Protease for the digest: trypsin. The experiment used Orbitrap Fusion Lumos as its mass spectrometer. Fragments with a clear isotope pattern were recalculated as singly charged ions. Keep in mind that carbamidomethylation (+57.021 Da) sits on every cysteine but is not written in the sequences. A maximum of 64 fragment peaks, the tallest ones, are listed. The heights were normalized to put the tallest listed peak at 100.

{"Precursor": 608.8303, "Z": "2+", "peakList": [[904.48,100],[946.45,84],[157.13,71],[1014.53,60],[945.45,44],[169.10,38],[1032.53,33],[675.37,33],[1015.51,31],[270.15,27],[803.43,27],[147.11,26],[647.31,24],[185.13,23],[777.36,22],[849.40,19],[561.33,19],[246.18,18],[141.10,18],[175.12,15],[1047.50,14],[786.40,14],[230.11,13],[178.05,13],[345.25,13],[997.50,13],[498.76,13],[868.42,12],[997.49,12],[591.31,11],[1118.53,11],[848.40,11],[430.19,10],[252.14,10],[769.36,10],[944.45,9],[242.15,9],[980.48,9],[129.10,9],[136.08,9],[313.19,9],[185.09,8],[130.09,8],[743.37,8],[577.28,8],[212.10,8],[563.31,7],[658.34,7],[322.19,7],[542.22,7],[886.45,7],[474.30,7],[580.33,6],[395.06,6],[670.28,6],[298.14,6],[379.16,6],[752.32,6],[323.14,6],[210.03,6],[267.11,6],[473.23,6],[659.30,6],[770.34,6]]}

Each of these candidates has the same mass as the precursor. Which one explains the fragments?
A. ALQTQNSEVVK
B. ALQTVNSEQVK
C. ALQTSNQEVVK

ALQTQNSEVVK, option A. Count the b and y ions that match: 12 for A, 7 for B and 10 for C.

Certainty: 0.99
Ions assigned: 904.48 (y8+), 157.13 (a2+), 1014.53 (y9-H2O+), 1032.53 (y9+), 675.37 (y6+), 1015.51 (y9-NH3+), 803.43 (y7+), 147.11 (y1+), 185.13 (b2+), 561.33 (y5+), 246.18 (y2+), 786.40 (y7-NH3+), 230.11 (int. QT), 345.25 (y3+), 430.19 (int. NSEV), 242.15 (int. LQ), 129.10 (y1-H2O+), 313.19 (b3+), 130.09 (y1-NH3+), 743.37 (b7+), 212.10 (int. QT-H2O), 658.34 (y6-NH3+), 474.30 (y4+)